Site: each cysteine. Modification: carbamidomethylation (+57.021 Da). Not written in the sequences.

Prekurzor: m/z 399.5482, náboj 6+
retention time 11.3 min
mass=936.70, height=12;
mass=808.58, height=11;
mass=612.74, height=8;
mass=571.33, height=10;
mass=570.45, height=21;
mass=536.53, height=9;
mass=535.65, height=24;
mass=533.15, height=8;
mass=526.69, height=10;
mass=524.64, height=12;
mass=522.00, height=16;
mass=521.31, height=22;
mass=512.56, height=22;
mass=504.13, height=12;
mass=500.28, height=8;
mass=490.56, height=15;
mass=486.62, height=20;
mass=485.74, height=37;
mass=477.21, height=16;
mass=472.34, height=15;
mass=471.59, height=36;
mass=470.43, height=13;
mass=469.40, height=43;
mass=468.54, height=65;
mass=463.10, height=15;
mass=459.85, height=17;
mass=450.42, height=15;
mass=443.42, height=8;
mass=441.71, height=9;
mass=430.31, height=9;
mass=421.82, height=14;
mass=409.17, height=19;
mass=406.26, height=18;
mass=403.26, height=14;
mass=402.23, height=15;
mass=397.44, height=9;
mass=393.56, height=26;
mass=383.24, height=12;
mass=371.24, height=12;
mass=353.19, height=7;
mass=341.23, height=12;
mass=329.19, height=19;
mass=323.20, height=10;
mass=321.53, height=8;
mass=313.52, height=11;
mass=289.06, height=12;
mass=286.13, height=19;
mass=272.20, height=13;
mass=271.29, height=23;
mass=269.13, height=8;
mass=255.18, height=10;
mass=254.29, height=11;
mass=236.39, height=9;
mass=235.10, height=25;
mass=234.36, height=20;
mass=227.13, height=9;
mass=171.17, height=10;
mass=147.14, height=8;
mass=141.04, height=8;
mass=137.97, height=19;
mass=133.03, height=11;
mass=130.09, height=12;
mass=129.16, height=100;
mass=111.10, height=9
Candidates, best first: {"REDVERGQVVCKPGSVKPHSK": "almost certain"}
Calculated monoisotopic mass: 2391.2441 Da; Mass error: +0.6 ppm; Share of listed intensity explained: 34%; Measured neutral mass: 2391.246 Da; Residues the ladder does not order: R1-E2, D3-V4, E5-R6, G7-Q8, V10-C11, P13-K17
Ions assigned:
mass=936.70, height=12 "y9";
mass=808.58, height=11 "n/a";
mass=612.74, height=8 "n/a";
mass=571.33, height=10 "n/a";
mass=570.45, height=21 "n/a";
mass=536.53, height=9 "n/a";
mass=535.65, height=24 "b9^2";
mass=533.15, height=8 "y10^2";
mass=526.69, height=10 "n/a";
mass=524.64, height=12 "n/a";
mass=522.00, height=16 "n/a";
mass=521.31, height=22 "n/a";
mass=512.56, height=22 "n/a";
mass=504.13, height=12 "n/a";
mass=500.28, height=8 "b4";
mass=490.56, height=15 "n/a";
mass=486.62, height=20 "n/a";
mass=485.74, height=37 "b8^2";
mass=477.21, height=16 "n/a";
mass=472.34, height=15 "n/a";
mass=471.59, height=36 "n/a";
mass=470.43, height=13 "n/a";
mass=469.40, height=43 "n/a";
mass=468.54, height=65 "y4";
mass=463.10, height=15 "n/a";
mass=459.85, height=17 "n/a";
mass=450.42, height=15 "y4-H2O";
mass=443.42, height=8 "n/a";
mass=441.71, height=9 "n/a";
mass=430.31, height=9 "n/a";
mass=421.82, height=14 "n/a";
mass=409.17, height=19 "n/a";
mass=406.26, height=18 "n/a";
mass=403.26, height=14 "n/a";
mass=402.23, height=15 "n/a";
mass=397.44, height=9 "n/a";
mass=393.56, height=26 "b6^2";
mass=383.24, height=12 "n/a";
mass=371.24, height=12 "y3";
mass=353.19, height=7 "y3-H2O";
mass=341.23, height=12 "n/a";
mass=329.19, height=19 "n/a";
mass=323.20, height=10 "n/a";
mass=321.53, height=8 "n/a";
mass=313.52, height=11 "n/a";
mass=289.06, height=12 "n/a";
mass=286.13, height=19 "b2";
mass=272.20, height=13 "n/a";
mass=271.29, height=23 "n/a";
mass=269.13, height=8 "b2-NH3";
mass=255.18, height=10 "n/a";
mass=254.29, height=11 "n/a";
mass=236.39, height=9 "n/a";
mass=235.10, height=25 "n/a";
mass=234.36, height=20 "y2";
mass=227.13, height=9 "n/a";
mass=171.17, height=10 "n/a";
mass=147.14, height=8 "y1";
mass=141.04, height=8 "n/a";
mass=137.97, height=19 "n/a";
mass=133.03, height=11 "n/a";
mass=130.09, height=12 "n/a";
mass=129.16, height=100 "a1 or y1-H2O";
mass=111.10, height=9 "n/a"

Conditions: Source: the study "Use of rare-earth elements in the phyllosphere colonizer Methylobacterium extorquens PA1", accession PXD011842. Source organism: Methylorubrum extorquens PA1. Conditions of this sample: strain: PA1; material: bacterial cells. Proteins were cut into peptides with trypsin. Spectra from Orbitrap Fusion, fragmentation method HCD. MS2 resolution: low (0.5 m/z tolerance).